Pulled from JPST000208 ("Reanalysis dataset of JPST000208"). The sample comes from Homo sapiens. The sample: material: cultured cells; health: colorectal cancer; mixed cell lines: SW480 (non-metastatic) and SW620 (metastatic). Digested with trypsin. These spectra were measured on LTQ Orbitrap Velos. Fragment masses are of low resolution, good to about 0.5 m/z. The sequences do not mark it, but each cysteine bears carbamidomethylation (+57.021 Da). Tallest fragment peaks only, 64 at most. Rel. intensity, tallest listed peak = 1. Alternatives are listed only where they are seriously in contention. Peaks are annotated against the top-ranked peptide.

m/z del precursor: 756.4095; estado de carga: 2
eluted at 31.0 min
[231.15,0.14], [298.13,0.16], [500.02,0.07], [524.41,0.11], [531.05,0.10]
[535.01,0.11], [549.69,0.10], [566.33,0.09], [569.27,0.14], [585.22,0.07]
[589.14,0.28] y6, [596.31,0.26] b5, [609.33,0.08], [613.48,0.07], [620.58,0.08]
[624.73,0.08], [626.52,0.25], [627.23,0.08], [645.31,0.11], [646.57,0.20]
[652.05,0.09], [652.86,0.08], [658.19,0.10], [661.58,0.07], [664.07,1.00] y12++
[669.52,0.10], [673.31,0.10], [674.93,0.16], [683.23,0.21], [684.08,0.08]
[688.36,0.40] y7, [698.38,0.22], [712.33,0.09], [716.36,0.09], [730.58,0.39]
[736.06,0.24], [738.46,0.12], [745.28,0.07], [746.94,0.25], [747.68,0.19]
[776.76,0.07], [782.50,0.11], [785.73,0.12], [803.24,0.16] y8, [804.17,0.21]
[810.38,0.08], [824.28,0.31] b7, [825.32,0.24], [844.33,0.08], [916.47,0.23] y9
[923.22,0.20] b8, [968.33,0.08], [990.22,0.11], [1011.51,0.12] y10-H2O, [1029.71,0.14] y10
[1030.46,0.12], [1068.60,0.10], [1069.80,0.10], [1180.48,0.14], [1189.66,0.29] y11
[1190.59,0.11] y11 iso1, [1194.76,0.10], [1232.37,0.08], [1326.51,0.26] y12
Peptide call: GKHCILDVSGNAIK
Confidence: confident, 99%
Chemical formula: C64H110N20O20S
Precursor mass error: +7.8 ppm
Share of listed intensity explained: 37%
Bonds covered: 7 of 13
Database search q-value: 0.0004
Measured neutral mass: 1510.804 Da
Residues the ladder does not order: G1-K2, S9-K14